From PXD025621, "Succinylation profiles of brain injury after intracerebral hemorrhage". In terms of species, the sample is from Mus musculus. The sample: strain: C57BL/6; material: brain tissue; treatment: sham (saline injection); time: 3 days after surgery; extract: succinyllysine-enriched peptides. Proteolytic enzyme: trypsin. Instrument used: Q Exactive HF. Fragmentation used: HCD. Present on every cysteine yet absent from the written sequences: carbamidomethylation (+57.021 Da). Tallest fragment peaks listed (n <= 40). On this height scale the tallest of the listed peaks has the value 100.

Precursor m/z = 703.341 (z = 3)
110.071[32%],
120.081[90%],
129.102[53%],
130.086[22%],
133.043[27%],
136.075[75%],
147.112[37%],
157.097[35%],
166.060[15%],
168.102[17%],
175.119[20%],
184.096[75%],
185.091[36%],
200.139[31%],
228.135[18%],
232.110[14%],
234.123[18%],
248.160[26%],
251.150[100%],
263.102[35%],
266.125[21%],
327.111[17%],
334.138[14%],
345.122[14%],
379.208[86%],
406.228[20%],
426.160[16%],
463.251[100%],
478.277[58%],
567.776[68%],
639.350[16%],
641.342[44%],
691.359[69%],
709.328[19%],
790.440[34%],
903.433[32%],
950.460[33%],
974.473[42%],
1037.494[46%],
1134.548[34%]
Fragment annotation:
Imm-H 110.071
Imm-F 120.081
y1-H2O 129.102
y1-NH3 130.086
Imm-C(cam) 133.043
Imm-Y 136.075
y1 147.112
PS-CO internal 157.097
PS internal 185.091
QV-CO internal 200.139
QV internal 228.135
y2 248.160
b2 251.150
FD internal 263.102
HQ internal 266.125
PSC-H2O internal 327.111
FDA internal 334.138
PSC internal 345.122
b3 379.208
y4 406.228
y5 463.251
b4 478.277
y10^2+ 567.776
b5 641.342
y6 691.359
b12^2+ 709.328
b7 903.433
y8 950.460
b8 974.473
y9 1037.494
y10 1134.548
Possible peptides:
1. LHQVYFDAPSCVK(succ)GGTTK: near certain, 99%
Modified residues: succinylation on K13
Chemical formula: C93H142N24O30S
Share of listed intensity explained: 86%
Bond coverage: 13 of 17
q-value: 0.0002
Source protein: Synaptophysin (Syp, Q62277)
Species: Mus musculus
Precursor neutral mass: 2107.001 Da
Residues whose order the peaks leave open: L1-H2, F6-D7, C11-V12, G15-T16